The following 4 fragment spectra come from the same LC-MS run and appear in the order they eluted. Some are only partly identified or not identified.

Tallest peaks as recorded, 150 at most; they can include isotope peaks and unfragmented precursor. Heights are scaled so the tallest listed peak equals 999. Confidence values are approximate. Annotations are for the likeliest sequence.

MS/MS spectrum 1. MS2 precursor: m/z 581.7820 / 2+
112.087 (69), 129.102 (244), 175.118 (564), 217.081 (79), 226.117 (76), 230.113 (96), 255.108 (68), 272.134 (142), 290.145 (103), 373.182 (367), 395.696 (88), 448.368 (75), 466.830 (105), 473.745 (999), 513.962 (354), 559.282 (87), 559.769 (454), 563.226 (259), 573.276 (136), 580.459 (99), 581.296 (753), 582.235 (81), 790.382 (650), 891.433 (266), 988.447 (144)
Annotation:
* 175.118 = y1 +R
* 290.145 = y2 +N(+0.98)
* 790.382 = y6
* 395.696 = y6(2+)
* 473.745 = y7(2+) +R
* 217.081 = b2 +TD
* 373.182 = b3 +R
* 988.447 = b8
* 272.134 = y2-H2O
* 226.117 = internal-PQ
* 112.087 = immonium R-NH3
Call: TDRPQFQN(+0.98)R, 65% or TDRPQFQ(+0.98)NR, 20% or TDRPQ(+0.98)FQNR, 10%

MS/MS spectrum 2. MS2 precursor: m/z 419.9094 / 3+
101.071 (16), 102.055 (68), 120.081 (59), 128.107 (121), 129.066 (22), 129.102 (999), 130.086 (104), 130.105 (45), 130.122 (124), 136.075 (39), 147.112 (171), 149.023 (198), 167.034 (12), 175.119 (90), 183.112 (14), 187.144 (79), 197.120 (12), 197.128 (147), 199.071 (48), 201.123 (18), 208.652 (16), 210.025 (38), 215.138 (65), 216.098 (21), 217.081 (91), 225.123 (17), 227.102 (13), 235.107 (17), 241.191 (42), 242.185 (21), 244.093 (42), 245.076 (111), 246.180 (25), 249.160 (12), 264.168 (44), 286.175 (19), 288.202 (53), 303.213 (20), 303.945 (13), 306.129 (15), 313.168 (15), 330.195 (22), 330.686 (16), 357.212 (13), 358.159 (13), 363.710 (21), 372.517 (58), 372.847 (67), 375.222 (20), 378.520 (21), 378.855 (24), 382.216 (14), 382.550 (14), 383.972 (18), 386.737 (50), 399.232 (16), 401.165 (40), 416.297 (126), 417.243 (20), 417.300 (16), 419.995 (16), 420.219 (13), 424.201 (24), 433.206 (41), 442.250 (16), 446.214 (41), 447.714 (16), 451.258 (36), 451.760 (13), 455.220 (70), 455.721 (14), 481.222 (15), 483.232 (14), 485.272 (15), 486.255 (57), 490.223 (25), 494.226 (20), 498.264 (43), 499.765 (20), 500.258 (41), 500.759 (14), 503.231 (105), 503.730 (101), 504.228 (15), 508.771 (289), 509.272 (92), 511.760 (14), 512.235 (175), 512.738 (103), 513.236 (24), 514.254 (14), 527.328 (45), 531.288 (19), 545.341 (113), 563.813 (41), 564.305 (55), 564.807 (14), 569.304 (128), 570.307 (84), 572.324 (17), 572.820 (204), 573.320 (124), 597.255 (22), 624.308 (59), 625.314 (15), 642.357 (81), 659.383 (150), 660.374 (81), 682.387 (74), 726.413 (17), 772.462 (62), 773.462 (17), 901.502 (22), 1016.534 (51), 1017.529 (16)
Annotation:
* 147.112 = y1 +K
* 303.213 = y2 +R
* 416.297 = y3 +L
* 208.652 = y3(2+)
* 545.341 = y4 +E
* 659.383 = y5 +N
* 330.195 = y5(2+)
* 772.462 = y6 +L
* 386.737 = y6(2+)
* 901.502 = y7 +E
* 451.258 = y7(2+)
* 1016.534 = y8 +N(+0.98)
* 508.771 = y8(2+)
* 572.820 = y9(2+) +K
* 382.216 = y9(3+)
* 242.185 = b2 +LK
* 357.212 = b3 +N(+0.98)
* 486.255 = b4 +E
* 129.102 = y1-H2O
* 130.086 = y1-NH3
* 527.328 = y4-H2O
* 264.168 = y4-H2O(2+)
* 642.357 = y5-NH3
* 442.250 = y7-H2O(2+)
* 499.765 = y8-H2O(2+)
* 500.258 = y8-NH3(2+)
* 563.813 = y9-H2O(2+)
* 564.305 = y9-NH3(2+)
* 358.159 = internal-N(+0.98)EL
* 399.232 = internal-ELR
* 102.055 = immonium E
* 130.105 = y1-H2O 13C
* 382.550 = y9(3+) 13C
* 417.300 = y3 13C
* 451.760 = y7(2+) 13C
* 500.759 = y8-NH3(2+) 13C
* 509.272 = y8(2+) 13C
* 564.807 = y9-NH3(2+) 13C
* 573.320 = y9(2+) 13C
* 773.462 = y6 13C
* 1017.529 = y8 13C
Call: LKN(+0.98)ELNELRK, 99%
Chemical formula: C54H96N16O18; Calculated mass: 1256.7089 Da; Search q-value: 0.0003; Residues the ladder does not order: none

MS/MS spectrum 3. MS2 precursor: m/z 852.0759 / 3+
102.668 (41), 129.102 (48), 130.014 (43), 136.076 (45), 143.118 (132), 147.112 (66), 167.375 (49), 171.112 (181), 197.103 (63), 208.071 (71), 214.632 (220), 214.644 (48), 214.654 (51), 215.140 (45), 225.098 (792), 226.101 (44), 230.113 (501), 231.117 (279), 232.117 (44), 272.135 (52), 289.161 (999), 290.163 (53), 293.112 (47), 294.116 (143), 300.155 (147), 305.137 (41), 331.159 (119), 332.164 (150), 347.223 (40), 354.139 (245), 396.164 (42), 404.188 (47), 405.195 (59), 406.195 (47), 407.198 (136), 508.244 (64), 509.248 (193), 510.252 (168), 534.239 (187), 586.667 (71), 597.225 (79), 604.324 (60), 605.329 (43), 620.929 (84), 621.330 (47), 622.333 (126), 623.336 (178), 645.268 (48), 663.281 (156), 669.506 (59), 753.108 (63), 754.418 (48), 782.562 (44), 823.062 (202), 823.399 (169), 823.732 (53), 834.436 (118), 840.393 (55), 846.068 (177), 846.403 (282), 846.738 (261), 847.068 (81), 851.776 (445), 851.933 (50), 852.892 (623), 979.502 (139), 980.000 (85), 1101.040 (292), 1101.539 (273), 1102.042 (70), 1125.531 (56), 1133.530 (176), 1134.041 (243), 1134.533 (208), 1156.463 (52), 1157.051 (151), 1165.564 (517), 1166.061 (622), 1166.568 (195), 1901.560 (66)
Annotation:
* 289.161 = y2 +NR
* 404.188 = y3 +N(+0.98)
* 979.502 = y17(2+)
* 1101.040 = y19(2+) +NE
* 1165.564 = y20(2+) +E
* 823.062 = y21(3+) +H
* 225.098 = b2 +SH
* 354.139 = b3 +E
* 597.225 = b5 +NE
* 1133.530 = b20(2+)
* 272.135 = y2-NH3
* 1157.051 = y20-NH3(2+)
* 197.103 = a2
* 846.068 = precursor-H2O(3+)
* 300.155 = internal-GEI
* 226.101 = b2 13C
* 290.163 = y2 13C
* 823.399 = y21(3+) 13C
* 823.732 = y21(3+) 13C2
* 846.403 = precursor-H2O(3+) 13C
* 846.738 = precursor-H2O(3+) 13C2
* 847.068 = precursor-H2O(3+) 13C3
* 980.000 = y17(2+) 13C
* 1101.539 = y19(2+) 13C
* 1102.042 = y19(2+) 13C2
* 1134.041 = b20(2+) 13C
* 1166.061 = y20(2+) 13C
* 1166.568 = y20(2+) 13C2
Call: SHENEAEALRGEIQSLKEEN(+0.98)NR, 60%

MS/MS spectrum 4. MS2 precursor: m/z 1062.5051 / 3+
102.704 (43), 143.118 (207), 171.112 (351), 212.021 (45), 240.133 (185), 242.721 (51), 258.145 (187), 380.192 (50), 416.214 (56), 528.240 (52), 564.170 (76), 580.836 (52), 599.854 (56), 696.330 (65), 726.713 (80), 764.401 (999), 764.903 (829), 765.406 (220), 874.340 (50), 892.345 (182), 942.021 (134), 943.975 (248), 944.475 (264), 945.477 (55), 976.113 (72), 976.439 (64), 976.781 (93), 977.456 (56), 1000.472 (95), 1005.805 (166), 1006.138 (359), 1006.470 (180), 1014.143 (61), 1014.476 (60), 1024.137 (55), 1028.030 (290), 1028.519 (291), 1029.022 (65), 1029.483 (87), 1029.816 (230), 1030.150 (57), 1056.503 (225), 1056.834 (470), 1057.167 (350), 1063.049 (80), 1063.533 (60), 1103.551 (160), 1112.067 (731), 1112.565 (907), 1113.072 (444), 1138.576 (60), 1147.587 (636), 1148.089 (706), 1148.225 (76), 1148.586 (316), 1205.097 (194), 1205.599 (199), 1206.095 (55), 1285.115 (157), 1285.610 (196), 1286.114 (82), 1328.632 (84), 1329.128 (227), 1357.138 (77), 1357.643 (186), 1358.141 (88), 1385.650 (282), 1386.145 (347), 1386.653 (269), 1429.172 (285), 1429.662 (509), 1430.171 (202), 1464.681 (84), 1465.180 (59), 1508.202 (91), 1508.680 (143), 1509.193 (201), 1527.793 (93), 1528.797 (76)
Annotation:
* 1527.793 = y12
* 764.401 = y12(2+)
* 943.975 = y15(2+) +PFN(+0.98)
* 1028.030 = y17(2+) +PA
* 1112.067 = y19(2+) +PA
* 1147.587 = y20(2+) +A
* 1205.097 = y21(2+) +D
* 1285.115 = y22(2+) +C(+57.02)
* 1328.632 = y23(2+) +S
* 1357.138 = y24(2+) +G
* 1385.650 = y25(2+) +G
* 1429.172 = y26(2+) +S
* 1464.681 = y27(2+) +A
* 1508.202 = y28(2+) +S
* 1005.805 = y28(3+)
* 1029.483 = y29(3+) +A
* 171.112 = b2 +VA
* 258.145 = b3 +S
* 416.214 = b5 +AS
* 892.345 = b10
* 1103.551 = y19-NH3(2+)
* 240.133 = b3-H2O
* 874.340 = b10-H2O
* 143.118 = a2
* 1056.503 = precursor-H2O(3+)
* 764.903 = y12(2+) 13C
* 765.406 = y12(2+) 13C2
* 944.475 = y15(2+) 13C
* 1006.138 = y28(3+) 13C
* 1006.470 = y28(3+) 13C2
* 1029.816 = y29(3+) 13C
* 1030.150 = y29(3+) 13C2
* 1056.834 = precursor-H2O(3+) 13C
* 1057.167 = precursor-H2O(3+) 13C2
* 1112.565 = y19(2+) 13C
* 1113.072 = y19(2+) 13C2
* 1148.089 = y20(2+) 13C
* 1148.586 = y20(2+) 13C2
* 1205.599 = y21(2+) 13C
* 1206.095 = y21(2+) 13C2
* 1285.610 = y22(2+) 13C
* 1286.114 = y22(2+) 13C2
* 1329.128 = y23(2+) 13C
* 1357.643 = y24(2+) 13C
* 1358.141 = y24(2+) 13C2
* 1386.145 = y25(2+) 13C
* 1386.653 = y25(2+) 13C2
* 1429.662 = y26(2+) 13C
* 1430.171 = y26(2+) 13C2
* 1465.180 = y27(2+) 13C
* 1528.797 = y12 13C
Call: VASASGGSC(+57.02)DAPAPAPFN(+0.98)HRPGRPYC(+57.02)PFIK, 90%
Chemical formula: C140H209N41O41S2; Calculated mass: 3184.4971 Da; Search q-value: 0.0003; Residues the ladder does not order: P12-A13, P14-A15, P16-N18, H19-K30

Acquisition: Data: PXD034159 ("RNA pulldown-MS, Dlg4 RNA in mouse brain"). The sample was prepared from Mus musculus. Sample conditions: material: brain lysate; extract: RNA pulldown eluate (biotin elution). Protease used: trypsin. Analysis was carried out on Q Exactive HF.